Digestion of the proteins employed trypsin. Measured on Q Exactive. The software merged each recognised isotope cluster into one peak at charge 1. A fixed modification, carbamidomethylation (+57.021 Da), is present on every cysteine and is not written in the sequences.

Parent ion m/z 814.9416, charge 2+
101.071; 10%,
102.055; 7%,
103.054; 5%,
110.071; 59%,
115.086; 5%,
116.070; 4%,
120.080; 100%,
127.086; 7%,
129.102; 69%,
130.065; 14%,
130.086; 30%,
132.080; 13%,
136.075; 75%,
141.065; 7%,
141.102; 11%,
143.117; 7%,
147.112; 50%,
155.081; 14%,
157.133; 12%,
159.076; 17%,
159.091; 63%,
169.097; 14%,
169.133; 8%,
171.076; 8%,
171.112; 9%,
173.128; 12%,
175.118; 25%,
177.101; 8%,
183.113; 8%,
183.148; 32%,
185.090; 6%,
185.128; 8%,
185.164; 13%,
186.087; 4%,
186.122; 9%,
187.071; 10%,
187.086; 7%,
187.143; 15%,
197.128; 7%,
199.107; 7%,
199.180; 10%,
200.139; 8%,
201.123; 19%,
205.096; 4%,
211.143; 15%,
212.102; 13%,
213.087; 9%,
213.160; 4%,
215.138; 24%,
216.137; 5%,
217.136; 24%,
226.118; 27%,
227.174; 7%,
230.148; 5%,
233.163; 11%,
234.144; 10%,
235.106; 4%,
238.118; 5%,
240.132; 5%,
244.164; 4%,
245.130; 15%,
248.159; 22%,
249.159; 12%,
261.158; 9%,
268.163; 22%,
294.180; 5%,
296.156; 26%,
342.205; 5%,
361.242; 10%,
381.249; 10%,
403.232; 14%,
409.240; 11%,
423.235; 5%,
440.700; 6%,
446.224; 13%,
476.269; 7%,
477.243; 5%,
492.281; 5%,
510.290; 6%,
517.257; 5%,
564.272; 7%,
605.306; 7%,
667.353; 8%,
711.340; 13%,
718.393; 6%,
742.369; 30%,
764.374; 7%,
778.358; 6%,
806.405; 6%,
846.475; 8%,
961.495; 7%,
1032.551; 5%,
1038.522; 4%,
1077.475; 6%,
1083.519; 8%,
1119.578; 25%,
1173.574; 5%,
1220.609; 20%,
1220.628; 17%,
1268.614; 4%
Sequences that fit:
1. (pyro)-QAILTSADKLEDLTK	0.99
Modifications: cyclisation to pyroglutamate on the N-terminus
Calculated monoisotopic mass: 1627.8669 Da
Precursor mass error: +1.1 ppm
Share of listed intensity explained: 28%
Bond coverage: 12 of 14
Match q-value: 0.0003
Observed mass: 1627.869 Da
Residues the ladder does not order: Q1-I3
Ion assignments: 101.07 imm(Q), 102.06 imm(E), 129.10 y1-H2O, 130.09 y1-NH3, 147.11 y1, 155.08 a2, 230.15 y2-H2O, 248.16 y2, 268.16 a3, 296.16 b3, 361.24 y3, 381.25 a4, 409.24 b4, 476.27 y4, 492.28 b5-H2O, 510.29 b5, 605.31 y5, 667.35 y12 2+, 718.39 y6, 846.48 y7, 961.50 y8, 1032.55 y9, 1119.58 y10, 1220.63 y11, 1268.61 b12